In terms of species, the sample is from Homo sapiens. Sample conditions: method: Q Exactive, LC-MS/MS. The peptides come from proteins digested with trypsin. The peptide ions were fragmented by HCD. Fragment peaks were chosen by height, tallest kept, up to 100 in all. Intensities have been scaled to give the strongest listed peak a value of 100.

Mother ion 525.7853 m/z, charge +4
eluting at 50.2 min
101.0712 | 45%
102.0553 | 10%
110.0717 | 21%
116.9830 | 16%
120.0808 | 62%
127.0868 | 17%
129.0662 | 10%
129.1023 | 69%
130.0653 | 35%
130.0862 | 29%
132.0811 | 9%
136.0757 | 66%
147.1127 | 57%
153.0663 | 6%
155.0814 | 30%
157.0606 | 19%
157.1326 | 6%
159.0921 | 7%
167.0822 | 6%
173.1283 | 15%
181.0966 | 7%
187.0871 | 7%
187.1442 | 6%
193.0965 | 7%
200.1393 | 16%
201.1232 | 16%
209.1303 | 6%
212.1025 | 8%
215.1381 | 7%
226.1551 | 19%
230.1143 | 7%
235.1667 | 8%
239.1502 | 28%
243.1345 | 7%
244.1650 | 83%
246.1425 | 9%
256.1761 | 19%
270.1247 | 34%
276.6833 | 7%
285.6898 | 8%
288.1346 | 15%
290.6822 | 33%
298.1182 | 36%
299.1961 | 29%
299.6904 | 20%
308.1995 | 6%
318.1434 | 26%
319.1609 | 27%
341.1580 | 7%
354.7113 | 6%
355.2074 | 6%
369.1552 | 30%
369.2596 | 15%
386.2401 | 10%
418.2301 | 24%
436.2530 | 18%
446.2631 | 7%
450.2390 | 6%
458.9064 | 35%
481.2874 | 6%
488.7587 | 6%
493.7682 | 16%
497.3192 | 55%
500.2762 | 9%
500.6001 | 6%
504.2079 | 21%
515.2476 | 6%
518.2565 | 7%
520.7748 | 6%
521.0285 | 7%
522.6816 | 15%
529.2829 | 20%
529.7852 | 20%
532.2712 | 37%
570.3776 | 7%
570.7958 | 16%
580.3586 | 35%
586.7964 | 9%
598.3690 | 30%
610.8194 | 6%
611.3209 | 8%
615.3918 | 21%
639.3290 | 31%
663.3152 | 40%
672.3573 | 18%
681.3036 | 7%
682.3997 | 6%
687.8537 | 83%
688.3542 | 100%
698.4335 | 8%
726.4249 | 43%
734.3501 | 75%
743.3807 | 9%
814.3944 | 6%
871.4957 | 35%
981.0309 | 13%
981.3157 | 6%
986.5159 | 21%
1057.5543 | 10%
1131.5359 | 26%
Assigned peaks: {"147.11": "y1", "244.17": "y2", "386.24": "y4", "871.50": "y8", "436.25": "y8(2+)", "986.52": "y9", "493.77": "y9(2+)", "1057.55": "y10", "529.28": "y10(2+)", "610.82": "y11(2+)", "639.33": "y12(2+)", "687.85": "y13(2+)", "458.91": "y13(3+)", "256.18": "b2", "369.26": "b3", "497.32": "b4", "598.37": "b5", "299.69": "b5(2+)", "726.42": "b6", "129.10": "y1-H2O", "130.09": "y1-NH3", "226.16": "y2-H2O", "520.77": "y10-NH3(2+)", "743.38": "y14-NH3(2+)", "239.15": "b2-NH3", "120.08": "b2-NH3(2+)", "580.36": "b5-H2O", "290.68": "b5-H2O(2+)", "354.71": "b6-H2O(2+)", "355.21": "b6-NH3(2+)", "698.43": "a6", "127.09": "int(PG-CO)", "155.08": "int(PG)", "187.14": "int(TL-CO)", "212.10": "int(QT-H2O)", "215.14": "int(TL)", "230.11": "int(QT)", "318.14": "int(PGY)", "504.21": "int(PGYAN[Deamidated])", "101.07": "imm(Q)", "136.08": "imm(Y)", "529.79": "y10(2+) isotope", "611.32": "y11(2+) isotope", "688.35": "y13(2+) isotope"}
Likeliest peptide: VRIQTQPGYAN[Deamidated]TLRDAAPK [confident, 99%]
Mods: deamidation on N11; Formula: C91H150N28O29; Calculated monoisotopic mass: 2099.1124 Da; Cleavages seen: 13 of 18; Protein's organism: Homo sapiens; Neutral mass: 2099.112 Da; Order not shown by the fragments: V1-R2, T12-D15